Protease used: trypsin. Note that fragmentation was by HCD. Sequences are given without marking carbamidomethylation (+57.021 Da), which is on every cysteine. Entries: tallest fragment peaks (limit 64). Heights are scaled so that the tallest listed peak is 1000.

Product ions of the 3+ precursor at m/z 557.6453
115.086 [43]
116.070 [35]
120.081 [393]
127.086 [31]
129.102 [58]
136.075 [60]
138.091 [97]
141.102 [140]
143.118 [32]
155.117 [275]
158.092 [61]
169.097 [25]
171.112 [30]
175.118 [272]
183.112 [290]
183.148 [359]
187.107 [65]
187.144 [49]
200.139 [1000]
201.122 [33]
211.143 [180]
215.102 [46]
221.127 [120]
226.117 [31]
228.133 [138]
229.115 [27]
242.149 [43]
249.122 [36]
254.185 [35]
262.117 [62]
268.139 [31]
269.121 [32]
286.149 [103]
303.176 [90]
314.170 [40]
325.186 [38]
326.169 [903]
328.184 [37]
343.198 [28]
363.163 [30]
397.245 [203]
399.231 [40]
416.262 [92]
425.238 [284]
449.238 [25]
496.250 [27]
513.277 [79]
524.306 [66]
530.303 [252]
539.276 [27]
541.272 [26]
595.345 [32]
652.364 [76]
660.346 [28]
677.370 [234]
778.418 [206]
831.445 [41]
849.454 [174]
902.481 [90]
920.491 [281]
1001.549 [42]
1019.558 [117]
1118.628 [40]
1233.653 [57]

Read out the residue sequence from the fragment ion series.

The precursor is at m/z 557.6453, its charge is 3+, and its neutral mass is 1669.914 Da.

Reading the y ions from the C-terminus, with water plus a proton (19.018) as the start:
y1 175.118: +156.100 = R
y2 303.176: +128.058 = Q
y3 416.262: +113.086 = L/I
y4 530.303: +114.041 = N
y5 677.370: +147.067 = F
y6 778.418: +101.048 = T
y7 849.454: +71.036 = A
y8 920.491: +71.037 = A
y9 1019.558: +99.067 = V
y10 1118.628: +99.070 = V
y11 1233.653: +115.025 = D
From the last y ion up to MH+: 437.27 = a gap, left open

Stepping through the b ions from the N-terminus, beginning from a proton (1.007):
b2 228.133: +227.126 = a gap that may be A + R, or L/I + N, or Q + V (this step gives no order)
b3 325.186: +97.053 = P
b 652.364: +327.178 = a gap, left open

Joining the ladders at b 325.186 and y 1233.653: 113.09 = L/I

So far the sequence reads [227.126]PLDVVAATFNLQR, with masses in place of the unread parts. Any L could be I.

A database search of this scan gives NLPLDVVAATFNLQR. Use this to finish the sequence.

227.126: NL, 227.127 by calculation
The peptide's calculated mass is 1669.915 Da.

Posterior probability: 99%
Assignments:
| m/z | ion |
|---|---|
| 175.118 | y1 |
| 303.176 | y2 |
| 416.262 | y3 |
| 530.303 | y4 |
| 677.370 | y5 |
| 778.418 | y6 |
| 849.454 | y7 |
| 920.491 | y8 |
| 1019.558 | y9 |
| 1118.628 | y10 |
| 1233.653 | y11 |
| 228.133 | b2 |
| 325.186 | b3 |
| 652.364 | b6 |
| 158.092 | y1-NH3 |
| 286.149 | y2-NH3 |
| 399.231 | y3-NH3 |
| 513.277 | y4-NH3 |
| 660.346 | y5-NH3 |
| 831.445 | y7-H2O |
| 902.481 | y8-H2O |
| 1001.549 | y9-H2O |
| 200.139 | a2 |
| 143.118 | internal VA-CO |
| 171.112 | internal VA |
| 183.148 | internal LP-CO |
| 187.107 | internal DV-CO |
| 211.143 | internal LP |
| 215.102 | internal DV |
| 221.127 | internal TF-CO |
| 242.149 | internal LQ |
| 249.122 | internal TF |
| 262.117 | internal FN |
| 314.170 | internal DVV |
| 326.169 | internal PLD |
| 328.184 | internal LDV |
| 343.198 | internal VAAT |
| 363.163 | internal TFN |
| 425.238 | internal PLDV |
| 524.306 | internal PLDVV |
| 595.345 | internal PLDVVA |
| 120.081 | F immonium |